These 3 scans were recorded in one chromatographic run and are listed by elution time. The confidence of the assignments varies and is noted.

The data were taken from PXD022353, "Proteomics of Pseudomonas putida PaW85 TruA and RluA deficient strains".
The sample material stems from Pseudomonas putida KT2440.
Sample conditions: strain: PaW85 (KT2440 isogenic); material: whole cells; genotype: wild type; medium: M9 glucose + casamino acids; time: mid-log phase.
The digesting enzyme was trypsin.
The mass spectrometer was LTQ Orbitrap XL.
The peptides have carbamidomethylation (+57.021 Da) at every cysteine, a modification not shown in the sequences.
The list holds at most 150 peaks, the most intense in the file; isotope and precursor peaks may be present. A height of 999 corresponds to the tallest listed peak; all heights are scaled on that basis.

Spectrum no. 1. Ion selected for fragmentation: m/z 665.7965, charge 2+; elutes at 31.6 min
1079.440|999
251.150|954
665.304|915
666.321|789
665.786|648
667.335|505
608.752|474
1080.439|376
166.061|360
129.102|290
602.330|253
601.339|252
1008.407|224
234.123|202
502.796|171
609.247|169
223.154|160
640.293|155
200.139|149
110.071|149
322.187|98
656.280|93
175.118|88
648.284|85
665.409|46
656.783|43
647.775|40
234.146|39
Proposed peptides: {"LHAEDCTQAER at M+1": "good"}
Modifications: only the fixed ones; Formula: C52H84N18O21S; Observed mass: 1329.578 Da (M+1 peak); Stretches of unproven order: E4-E10
Fragment matches: y1+ 175.118; y8+ 1008.407; y9+ 1079.440; y10++ 608.752; b2+ 251.150; b3+ 322.187; a2+ 223.154; Imm-H 110.071; y9+ iso1 1080.439

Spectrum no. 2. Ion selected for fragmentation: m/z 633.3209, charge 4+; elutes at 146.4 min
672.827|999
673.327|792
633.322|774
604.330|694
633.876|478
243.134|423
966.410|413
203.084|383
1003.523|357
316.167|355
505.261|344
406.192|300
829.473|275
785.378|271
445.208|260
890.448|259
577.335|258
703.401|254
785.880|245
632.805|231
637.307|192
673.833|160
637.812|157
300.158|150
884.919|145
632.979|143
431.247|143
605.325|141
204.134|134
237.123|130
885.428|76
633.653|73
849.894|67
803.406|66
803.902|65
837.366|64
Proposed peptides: {"RPGLFYWHTDAPQEQVVVSDGK at M+1": "good"}
Modifications: none; Formula: C115H169N31O34; Observed mass: 2529.254 Da (M+1 peak); Stretches of unproven order: R1-D10, P12-Q13, S19-D20, G21-K22
Fragment matches: y2+ 204.134; y4+ 406.192; y5+ 505.261; y6+ 604.330; y7+ 703.401; b10++ 637.307; b11++ 672.827; b13++ 785.378; b14++ 849.894; b10++ iso1 637.812; b11++ iso1 673.327; b11++ iso2 673.833; b13++ iso1 785.880

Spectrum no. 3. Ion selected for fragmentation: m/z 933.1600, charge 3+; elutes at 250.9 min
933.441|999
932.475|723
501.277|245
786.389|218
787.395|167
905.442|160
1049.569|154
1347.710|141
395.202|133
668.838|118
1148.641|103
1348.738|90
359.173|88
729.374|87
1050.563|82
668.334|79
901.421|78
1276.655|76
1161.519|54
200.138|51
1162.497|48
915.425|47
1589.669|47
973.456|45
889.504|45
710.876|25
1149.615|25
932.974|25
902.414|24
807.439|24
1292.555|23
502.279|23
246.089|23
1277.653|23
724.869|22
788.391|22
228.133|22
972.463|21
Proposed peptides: {"GTHVIKMPDIGEGIAQVELVEWFVK at M+2": "fair", "GTHVIKMPDIGEGIAQ(deam)VELVEWFVK at M+1": "speculative"}
Observed mass: 2796.458 Da (M+2 peak)
Fragment matches (top candidate): y6+ 807.439; y8+ 1049.569; y9+ 1148.641; y11+ 1347.710; b4+ 395.202; b11+ 1149.615; b13++ 668.334; b14++ 724.869; b13++ iso1 668.838; y8+ iso1 1050.563